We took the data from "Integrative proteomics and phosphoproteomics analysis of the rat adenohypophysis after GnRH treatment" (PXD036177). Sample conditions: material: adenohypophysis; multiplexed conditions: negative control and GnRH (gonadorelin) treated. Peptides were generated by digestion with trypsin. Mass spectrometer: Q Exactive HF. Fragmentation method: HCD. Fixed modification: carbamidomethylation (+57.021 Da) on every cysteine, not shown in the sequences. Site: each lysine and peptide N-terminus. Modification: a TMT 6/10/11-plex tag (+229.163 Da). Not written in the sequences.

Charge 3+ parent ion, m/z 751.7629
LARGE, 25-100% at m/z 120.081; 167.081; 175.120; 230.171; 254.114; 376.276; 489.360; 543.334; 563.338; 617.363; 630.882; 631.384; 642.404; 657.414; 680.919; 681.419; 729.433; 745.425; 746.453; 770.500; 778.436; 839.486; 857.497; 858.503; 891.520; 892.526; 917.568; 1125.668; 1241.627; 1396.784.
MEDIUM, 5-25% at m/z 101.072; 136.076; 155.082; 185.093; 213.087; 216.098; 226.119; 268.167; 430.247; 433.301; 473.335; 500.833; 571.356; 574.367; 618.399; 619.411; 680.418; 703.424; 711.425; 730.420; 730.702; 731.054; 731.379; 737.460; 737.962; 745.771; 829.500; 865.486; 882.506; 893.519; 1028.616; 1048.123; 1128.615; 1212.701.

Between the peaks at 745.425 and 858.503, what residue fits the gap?
Taking the difference yields 113.078, in agreement with leucine or isoleucine (L/I), residue mass 113.084.

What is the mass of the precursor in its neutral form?
Using (m/z − 1.00728) × 3, the mass is 2252.267 Da.

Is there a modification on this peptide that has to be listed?
Modifications to report: none.

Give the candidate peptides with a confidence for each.
EALVSQPSSPGLLQSLLER
Confidence: firm

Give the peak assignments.
* 101.072 = imm(Q)
* 155.082 = internal-PG
* 167.081 = internal-PS-H2O
* 175.120 = y1
* 185.093 = internal-PS
* 216.098 = internal-SQ
* 226.119 = internal-QP
* 230.171 = whole tag
* 268.167 = internal-PGL
* 430.247 = b2
* 543.334 = b3
* 563.338 = y10++
* 617.363 = y5
* 642.404 = b4
* 711.425 = b5-H2O
* 729.433 = b5
* 745.425 = y6
* 829.500 = a6
* 839.486 = b6-H2O
* 857.497 = b6
* 858.503 = y7
* 1028.616 = y9
* 1125.668 = y10
* 1128.615 = b9
* 1212.701 = y11
* 1396.784 = y13

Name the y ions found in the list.
y1, y5, y6, y7, y9, y10, y11 and y13.

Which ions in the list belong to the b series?
b2, b3, b4, b5, b6 and b9.

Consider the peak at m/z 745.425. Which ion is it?
For m/z 745.425, the assignment is y6: the last 6 residues (QSLLER), charge 1+.